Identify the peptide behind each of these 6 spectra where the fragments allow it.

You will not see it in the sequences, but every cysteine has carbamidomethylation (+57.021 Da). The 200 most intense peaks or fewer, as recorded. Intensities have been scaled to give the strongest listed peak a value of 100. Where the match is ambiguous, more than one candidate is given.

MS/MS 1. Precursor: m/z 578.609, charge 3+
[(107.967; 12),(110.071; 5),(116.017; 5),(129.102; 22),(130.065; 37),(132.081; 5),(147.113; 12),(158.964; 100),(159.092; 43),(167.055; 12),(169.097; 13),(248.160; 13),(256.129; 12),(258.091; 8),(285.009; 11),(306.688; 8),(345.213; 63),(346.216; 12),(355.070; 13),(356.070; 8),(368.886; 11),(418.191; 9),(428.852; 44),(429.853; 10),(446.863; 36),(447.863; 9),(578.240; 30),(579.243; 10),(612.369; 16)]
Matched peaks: 147.11 y1, 248.16 y2, 345.21 y3, 612.37 y6, 306.69 y6^2+, 418.19 b4, 129.10 y1-H2O, 256.13 int. SPA, 159.09 imm. W, 346.22 y3 isotope
Sequence: SSKDPCSSWSPAVPTK [0.90]
Monoisotopic mass: 1732.8090 Da | Protein: Interleukin-18-binding protein (Il18bp, F7F5P4) | Protein positions: 44-59 | Measured neutral mass: 1732.805 Da

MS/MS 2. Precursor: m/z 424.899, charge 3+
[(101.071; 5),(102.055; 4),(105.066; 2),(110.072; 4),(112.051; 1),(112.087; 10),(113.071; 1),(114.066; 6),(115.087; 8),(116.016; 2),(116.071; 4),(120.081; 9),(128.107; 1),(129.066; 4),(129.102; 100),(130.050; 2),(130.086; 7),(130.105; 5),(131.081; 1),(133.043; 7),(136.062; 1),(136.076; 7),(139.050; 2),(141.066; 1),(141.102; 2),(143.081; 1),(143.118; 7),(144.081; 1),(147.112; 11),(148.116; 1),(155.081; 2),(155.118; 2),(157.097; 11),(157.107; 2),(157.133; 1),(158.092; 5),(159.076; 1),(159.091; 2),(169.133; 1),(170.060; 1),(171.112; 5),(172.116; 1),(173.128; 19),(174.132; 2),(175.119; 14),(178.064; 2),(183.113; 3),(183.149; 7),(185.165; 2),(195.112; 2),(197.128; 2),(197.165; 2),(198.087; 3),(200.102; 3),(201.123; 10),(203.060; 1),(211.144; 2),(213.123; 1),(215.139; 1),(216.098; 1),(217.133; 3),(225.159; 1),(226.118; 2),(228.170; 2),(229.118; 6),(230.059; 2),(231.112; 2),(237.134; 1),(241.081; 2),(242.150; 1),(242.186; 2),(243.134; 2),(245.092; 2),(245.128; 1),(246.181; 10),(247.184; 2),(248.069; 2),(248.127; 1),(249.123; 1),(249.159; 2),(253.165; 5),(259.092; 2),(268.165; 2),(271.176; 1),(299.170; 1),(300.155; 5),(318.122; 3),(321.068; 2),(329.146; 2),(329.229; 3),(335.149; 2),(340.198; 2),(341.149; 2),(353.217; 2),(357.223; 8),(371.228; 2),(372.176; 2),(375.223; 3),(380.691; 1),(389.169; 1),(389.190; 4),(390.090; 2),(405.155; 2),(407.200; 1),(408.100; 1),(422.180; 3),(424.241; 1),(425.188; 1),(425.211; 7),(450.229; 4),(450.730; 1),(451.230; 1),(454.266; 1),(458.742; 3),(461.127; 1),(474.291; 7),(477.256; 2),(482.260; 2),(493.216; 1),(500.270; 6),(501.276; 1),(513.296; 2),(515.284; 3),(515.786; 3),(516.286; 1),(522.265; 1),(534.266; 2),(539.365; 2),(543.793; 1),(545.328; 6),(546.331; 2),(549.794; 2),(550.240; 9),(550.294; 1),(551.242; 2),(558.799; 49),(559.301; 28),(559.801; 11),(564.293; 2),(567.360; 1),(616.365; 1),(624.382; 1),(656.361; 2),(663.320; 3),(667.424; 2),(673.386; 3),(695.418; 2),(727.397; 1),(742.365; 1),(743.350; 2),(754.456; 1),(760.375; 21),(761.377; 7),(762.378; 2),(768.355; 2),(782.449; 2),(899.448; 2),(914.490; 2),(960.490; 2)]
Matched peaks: 175.12 y1, 335.15 y2, 422.18 y3, 493.22 y4, 550.24 y5, 663.32 y6, 760.38 y7, 380.69 y7^2+, 458.74 y8^2+, 515.28 y9^2+, 558.80 y10^2+, 157.10 b2, 549.79 b11^2+, 157.11 y1-H2O, 158.09 y1-NH3, 318.12 y2-NH3, 405.16 y3-NH3, 742.37 y7-H2O, 743.35 y7-NH3, 372.18 y7-NH3^2+, 899.45 y8-NH3, 450.23 y8-NH3^2+, 226.12 b3-H2O, 129.10 a2, 101.07 int. GA-CO, 129.07 int. GA, 131.08 int. AS-CO, 141.07 int. AS-H2O, 143.12 int. IG-CO, 159.08 int. AS, 171.11 int. IG, 173.13 int. SL-CO, 183.11 int. SL-H2O, 183.15 int. PI-CO, 198.09 int. GAS-H2O, 201.12 int. SL, 211.14 int. PI, 216.10 int. GAS, 230.06 int. SC-H2O, 242.15 int. IGA, 248.07 int. SC, 268.17 int. PIG, 357.22 int. SLR, 112.09 imm. R-NH3, 133.04 imm. C(cam), 130.11 a2 isotope, 172.12 int. IG isotope, 174.13 int. SL-CO isotope, 450.73 y8-NH3^2+ isotope, 451.23 y8-NH3^2+ 2nd isotope, 515.79 y9^2+ isotope, 516.29 y9^2+ 2nd isotope, 550.29 b11^2+ isotope, 551.24 y5 isotope, 559.30 y10^2+ isotope, 559.80 y10^2+ 2nd isotope, 761.38 y7 isotope, 762.38 y7 2nd isotope
Sequence: GVSLRPIGASCR [0.99]
Monoisotopic mass: 1271.6768 Da | Protein: Liver-expressed antimicrobial peptide 2 (Leap2, A6HEC5) | Protein positions: 43-54 | Measured neutral mass: 1271.675 Da

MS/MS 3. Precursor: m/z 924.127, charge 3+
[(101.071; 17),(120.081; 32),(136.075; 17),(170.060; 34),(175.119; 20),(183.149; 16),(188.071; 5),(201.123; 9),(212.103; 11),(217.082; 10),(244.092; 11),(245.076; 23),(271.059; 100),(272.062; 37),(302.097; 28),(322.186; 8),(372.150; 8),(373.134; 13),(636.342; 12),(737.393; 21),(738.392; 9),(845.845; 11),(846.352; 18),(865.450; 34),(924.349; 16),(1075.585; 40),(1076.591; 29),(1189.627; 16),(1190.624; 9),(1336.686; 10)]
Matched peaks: 175.12 y1, 322.19 y2, 636.34 y5, 737.39 y6, 865.45 y7, 1075.59 y9, 1189.63 y10, 1336.69 y11, 245.08 b2, 302.10 b3, 373.13 b4, 217.08 a2, 201.12 int. TV, 212.10 int. NP, 244.09 int. DQ, 372.15 int. DQQ, 101.07 imm. Q, 120.08 imm. F, 136.08 imm. Y, 738.39 y6 isotope, 1076.59 y9 isotope, 1190.62 y10 isotope
Sequence: DEGAYTLTVIDQQFNPIQTSVQFR [0.90]
Monoisotopic mass: 2769.3610 Da | Protein: CEA cell adhesion molecule 4 (Ceacam4, F7FL34) | Protein positions: 116-139 | Measured neutral mass: 2769.359 Da

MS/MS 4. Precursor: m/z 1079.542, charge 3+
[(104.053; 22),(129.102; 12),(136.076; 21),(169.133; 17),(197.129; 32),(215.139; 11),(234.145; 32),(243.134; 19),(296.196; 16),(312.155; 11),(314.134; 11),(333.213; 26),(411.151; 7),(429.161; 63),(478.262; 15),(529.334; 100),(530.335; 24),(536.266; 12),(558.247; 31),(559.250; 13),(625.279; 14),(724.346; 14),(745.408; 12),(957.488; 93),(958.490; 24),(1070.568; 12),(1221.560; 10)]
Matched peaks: 234.15 y2, 333.21 y3, 529.33 y5, 745.41 y7, 957.49 y9, 1070.57 y10, 1221.56 b12, 129.10 y1-H2O, 169.13 int. PV-CO, 197.13 int. PV, 215.14 int. IT, 243.13 int. EI, 296.20 int. PVV, 312.16 int. DPV, 314.13 int. PDT, 429.16 int. PDTD, 625.28 int. PDTDPV, 104.05 imm. M, 136.08 imm. Y, 530.34 y5 isotope, 958.49 y9 isotope
Sequence: GGVDDEITLSAYITMALLESSLPDTDPVVSK [0.60]
Measured neutral mass: 3235.604 Da

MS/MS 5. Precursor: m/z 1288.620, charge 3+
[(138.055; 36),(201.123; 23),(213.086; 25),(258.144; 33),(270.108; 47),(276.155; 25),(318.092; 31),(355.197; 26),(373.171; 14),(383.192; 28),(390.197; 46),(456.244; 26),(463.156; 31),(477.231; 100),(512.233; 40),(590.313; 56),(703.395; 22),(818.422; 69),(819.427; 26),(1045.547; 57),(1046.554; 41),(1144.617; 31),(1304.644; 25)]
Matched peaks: 276.16 y2, 390.20 y3, 477.23 y4, 590.31 y5, 703.40 y6, 818.42 y7, 1045.55 y9, 1144.62 y10, 1304.64 y11, 258.14 y2-H2O, 373.17 y3-NH3, 201.12 int. SI, 213.09 int. PD, 270.11 int. PDG, 318.09 int. SDD, 383.19 int. PDGL, 456.24 int. NIDL, 512.23 int. PDGLE, 819.43 y7 isotope, 1046.55 y9 isotope
Sequence: VGSTCLASGWGSITPDGLELSDDLQCVNIDLLSNEK [0.90]
Monoisotopic mass: 3862.8241 Da | Measured neutral mass: 3862.838 Da

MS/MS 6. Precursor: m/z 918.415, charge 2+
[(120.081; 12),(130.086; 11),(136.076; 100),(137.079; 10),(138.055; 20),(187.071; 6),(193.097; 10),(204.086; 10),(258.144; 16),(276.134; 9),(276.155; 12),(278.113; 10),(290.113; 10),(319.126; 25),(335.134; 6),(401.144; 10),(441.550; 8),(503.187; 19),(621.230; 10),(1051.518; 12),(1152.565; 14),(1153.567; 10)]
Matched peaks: 276.16 y2, 1051.52 y9, 1152.57 y10, 187.07 b2, 130.09 y1-NH3, 258.14 y2-H2O, 503.19 b5-H2O, 276.13 int. FQ, 278.11 int. YN, 335.13 int. GYN, 120.08 imm. F, 136.08 imm. Y, 137.08 imm. Y isotope, 1153.57 y10 isotope
Sequence: EGYNGYTGAFQCLVEK [0.90]
Monoisotopic mass: 1834.8196 Da | Measured neutral mass: 1834.815 Da

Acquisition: Species: Rattus norvegicus. The peptides result from digestion with trypsin.